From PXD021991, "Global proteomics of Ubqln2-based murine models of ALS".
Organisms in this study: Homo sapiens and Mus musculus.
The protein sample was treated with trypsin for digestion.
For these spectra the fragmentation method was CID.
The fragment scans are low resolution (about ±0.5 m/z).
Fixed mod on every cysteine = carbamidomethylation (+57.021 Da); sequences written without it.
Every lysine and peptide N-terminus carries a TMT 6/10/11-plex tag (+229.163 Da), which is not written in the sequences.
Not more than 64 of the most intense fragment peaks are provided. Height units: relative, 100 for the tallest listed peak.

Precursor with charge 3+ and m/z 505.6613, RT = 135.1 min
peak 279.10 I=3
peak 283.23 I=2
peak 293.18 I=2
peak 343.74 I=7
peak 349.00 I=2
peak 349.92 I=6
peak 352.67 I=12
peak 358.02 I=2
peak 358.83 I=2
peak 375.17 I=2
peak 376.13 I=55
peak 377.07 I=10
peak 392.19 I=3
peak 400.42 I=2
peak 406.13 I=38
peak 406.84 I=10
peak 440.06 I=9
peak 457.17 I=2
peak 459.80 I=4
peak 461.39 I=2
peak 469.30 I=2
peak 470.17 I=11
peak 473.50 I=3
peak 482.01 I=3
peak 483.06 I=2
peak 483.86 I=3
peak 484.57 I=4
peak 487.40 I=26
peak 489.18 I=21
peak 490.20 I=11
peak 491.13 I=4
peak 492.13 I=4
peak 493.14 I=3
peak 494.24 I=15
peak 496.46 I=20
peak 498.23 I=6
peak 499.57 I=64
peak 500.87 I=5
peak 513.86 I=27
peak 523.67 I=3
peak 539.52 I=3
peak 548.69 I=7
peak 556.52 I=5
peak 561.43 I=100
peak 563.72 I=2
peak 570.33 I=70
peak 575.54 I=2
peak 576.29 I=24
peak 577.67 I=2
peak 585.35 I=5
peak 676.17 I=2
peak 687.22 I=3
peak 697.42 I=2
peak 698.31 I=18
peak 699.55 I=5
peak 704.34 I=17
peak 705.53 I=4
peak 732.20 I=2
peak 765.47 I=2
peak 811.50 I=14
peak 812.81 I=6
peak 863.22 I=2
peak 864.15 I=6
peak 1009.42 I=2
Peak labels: 376.13 y1, 489.18 y2, 576.29 y3, 704.34 y4, 352.67 y4 2+, 457.17 b2, 585.35 b3, 698.31 b4, 811.50 b5, 406.13 b5 2+, 470.17 b6 2+, 513.86 b7 2+, 570.33 b8 2+, 561.43 b8-H2O 2+, 499.57 prec-H2O 3+, 377.07 y1 M+1, 705.53 y4 M+1
Best match: NLQLIQSIK - near certain, 99%
Elemental formula: C63[13C]8H125N15[15N]2O18 | Backbone bonds with an ion: 7 of 8 | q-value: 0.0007 | From protein: E3 ubiquitin-protein ligase ZNF598 (Znf598, Q80YR4) | Residues: 761-769 | Order not shown by the fragments: N1-L2